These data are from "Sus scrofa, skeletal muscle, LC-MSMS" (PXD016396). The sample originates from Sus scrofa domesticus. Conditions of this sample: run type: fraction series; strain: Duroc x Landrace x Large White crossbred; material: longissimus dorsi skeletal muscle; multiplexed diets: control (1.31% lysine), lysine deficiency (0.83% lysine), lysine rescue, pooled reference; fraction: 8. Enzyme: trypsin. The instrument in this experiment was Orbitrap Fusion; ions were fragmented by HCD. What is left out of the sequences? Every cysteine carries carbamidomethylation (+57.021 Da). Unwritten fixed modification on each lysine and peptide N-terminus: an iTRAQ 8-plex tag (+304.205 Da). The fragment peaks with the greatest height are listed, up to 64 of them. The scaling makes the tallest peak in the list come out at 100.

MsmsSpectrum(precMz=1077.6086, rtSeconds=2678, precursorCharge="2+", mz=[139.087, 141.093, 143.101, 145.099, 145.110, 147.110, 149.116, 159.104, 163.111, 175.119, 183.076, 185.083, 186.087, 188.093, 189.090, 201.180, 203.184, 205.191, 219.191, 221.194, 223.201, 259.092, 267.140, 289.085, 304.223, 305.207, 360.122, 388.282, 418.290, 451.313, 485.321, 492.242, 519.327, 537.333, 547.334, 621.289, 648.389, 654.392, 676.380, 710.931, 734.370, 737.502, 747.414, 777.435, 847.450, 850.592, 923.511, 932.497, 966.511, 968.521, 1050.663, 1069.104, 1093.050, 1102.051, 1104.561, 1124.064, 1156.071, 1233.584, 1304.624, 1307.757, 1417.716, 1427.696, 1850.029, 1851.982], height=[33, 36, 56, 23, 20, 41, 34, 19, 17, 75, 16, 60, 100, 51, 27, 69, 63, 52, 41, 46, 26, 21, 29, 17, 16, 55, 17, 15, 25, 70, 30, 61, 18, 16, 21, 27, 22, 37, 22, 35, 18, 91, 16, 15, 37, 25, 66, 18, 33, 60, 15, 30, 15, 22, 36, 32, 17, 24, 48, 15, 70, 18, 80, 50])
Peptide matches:
1) KLAEQELIETSER: 0.99
Formula: C79[13C]14H160N24[15N]2O31
Monoisotopic mass: 2153.2153 Da
Bonds covered: 9 of 12
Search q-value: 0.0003
Precursor neutral mass: 2153.203 Da
Order not shown by the fragments: Q5-E6, T10-E12
Interpreted peaks:
175.119 → y1 +R
492.242 → y4 +TSE
621.289 → y5 +E
734.370 → y6 +I
847.450 → y7 +L
1104.561 → y9 +QE
1233.584 → y10 +E
1304.624 → y11 +A
1417.716 → y12 +L
737.502 → b1 +K
850.592 → b2 +L
1050.663 → b4 +AE
1307.757 → b6 +QE
654.392 → b6++
710.931 → b7++ +L
1069.104 → prec-NH3++